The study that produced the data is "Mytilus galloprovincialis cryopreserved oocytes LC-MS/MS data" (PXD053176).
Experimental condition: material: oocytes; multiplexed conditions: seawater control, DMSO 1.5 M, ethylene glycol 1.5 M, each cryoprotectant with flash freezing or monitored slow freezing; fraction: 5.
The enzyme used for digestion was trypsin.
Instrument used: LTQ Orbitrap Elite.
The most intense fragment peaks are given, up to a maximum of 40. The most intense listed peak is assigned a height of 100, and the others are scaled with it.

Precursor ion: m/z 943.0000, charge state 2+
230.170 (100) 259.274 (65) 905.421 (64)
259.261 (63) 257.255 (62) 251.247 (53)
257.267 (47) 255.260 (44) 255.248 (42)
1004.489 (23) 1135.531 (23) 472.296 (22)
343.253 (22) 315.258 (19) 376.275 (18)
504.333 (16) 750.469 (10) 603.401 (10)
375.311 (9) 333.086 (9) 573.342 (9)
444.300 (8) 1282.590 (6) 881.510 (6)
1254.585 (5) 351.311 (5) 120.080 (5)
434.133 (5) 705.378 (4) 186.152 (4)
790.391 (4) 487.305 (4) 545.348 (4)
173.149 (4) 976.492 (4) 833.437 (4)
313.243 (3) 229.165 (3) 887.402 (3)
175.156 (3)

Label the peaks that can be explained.
376.28 → y1+
504.33 → y2+
603.40 → y3+
750.47 → y4+
881.51 → y5+
343.25 → b1+
472.30 → b2+
573.34 → b3+
790.39 → b5+
905.42 → b6+
1004.49 → b7+
1135.53 → b8+
1282.59 → b9+
487.31 → y2-NH3+
887.40 → b6-H2O+
315.26 → a1+
444.30 → a2+
545.35 → a3+
976.49 → a7+
333.09 → int C[Carbamidomethyl]GD
434.13 → int TC[Carbamidomethyl]GD
120.08 → Imm-F
230.17 → intact tag

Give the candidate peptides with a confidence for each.
#1 [TMT6plex]-LETC[Carbamidomethyl]GDVMFVQK[TMT6plex], 0.99

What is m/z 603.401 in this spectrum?
m/z 603.401 = y3+; the last 3 residues (VQK), charge 1+.

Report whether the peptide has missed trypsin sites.
Missed cleavages: none.

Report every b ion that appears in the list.
b1, b2, b3, b5, b6, b7, b8 and b9.